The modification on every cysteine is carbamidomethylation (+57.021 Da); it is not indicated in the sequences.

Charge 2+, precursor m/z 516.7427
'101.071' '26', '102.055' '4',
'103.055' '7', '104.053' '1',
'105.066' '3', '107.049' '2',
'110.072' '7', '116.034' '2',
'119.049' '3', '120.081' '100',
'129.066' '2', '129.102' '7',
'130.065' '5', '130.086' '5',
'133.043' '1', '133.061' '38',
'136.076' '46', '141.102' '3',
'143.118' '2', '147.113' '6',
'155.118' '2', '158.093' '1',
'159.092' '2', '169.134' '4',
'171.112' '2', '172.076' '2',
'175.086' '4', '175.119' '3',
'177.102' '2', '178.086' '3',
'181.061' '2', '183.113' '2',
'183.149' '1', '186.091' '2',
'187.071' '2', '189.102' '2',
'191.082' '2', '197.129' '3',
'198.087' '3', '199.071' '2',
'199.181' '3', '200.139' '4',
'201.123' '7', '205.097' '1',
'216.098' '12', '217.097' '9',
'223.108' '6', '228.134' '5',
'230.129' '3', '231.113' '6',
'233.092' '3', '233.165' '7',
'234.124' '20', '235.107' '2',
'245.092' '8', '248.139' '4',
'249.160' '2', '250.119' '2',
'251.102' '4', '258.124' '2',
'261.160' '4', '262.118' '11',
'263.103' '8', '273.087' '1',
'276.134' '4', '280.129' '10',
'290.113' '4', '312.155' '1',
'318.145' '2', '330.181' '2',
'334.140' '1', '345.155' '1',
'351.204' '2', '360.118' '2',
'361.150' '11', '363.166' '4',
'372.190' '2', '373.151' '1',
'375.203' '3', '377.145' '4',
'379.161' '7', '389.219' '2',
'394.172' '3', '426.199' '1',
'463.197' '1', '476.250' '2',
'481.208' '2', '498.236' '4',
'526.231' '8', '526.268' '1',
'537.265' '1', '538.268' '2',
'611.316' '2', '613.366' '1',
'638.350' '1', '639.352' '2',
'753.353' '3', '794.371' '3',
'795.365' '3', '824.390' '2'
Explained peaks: 133.061 [y1 +N]; 280.129 [y2 +F]; 394.172 [y3 +N]; 251.102 [b2 +YS]; 379.161 [b3 +Q]; 526.231 [b4 +F]; 753.353 [b6 +IN]; 116.034 [y1-NH3]; 262.118 [y2-H2O]; 263.103 [y2-NH3]; 377.145 [y3-NH3]; 233.092 [b2-H2O]; 361.150 [b3-H2O]; 223.108 [a2]; 498.236 [a4]; 198.087 [int(SQ-H2O)]; 200.139 [int(IN-CO)]; 216.098 [int(SQ)]; 228.134 [int(IN)]; 233.165 [int(FI-CO)]; 248.139 [int(QF-CO)]; 261.160 [int(FI)]; 276.134 [int(QF)]; 345.155 [int(SQF-H2O)]; 363.166 [int(SQF)]; 375.203 [int(FIN)]; 389.219 [int(QFI)]; 476.250 [int(SQFI)]; 101.071 [imm. Q]; 120.081 [imm. F]; 136.076 [imm. Y]
Leading candidate: YSQFINFN [firm, 98%]
Theoretical neutral mass: 1031.4712 Da | Bond coverage: 6 of 7 | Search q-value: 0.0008 | Protein's organism: Brugia malayi | Cleavage: one end was not made by the enzyme | Residues the ladder does not order: Y1-S2

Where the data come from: Derived from Brugia malayi. Conditions of this sample: material: microfilariae; time: microfilariae; treatment: PNGase F deglycosylation in 18O water; extract: total tryptic peptides (no enrichment). Enzymatic digestion was performed using trypsin. Fragmentation was carried out by HCD, with Q Exactive as the instrument.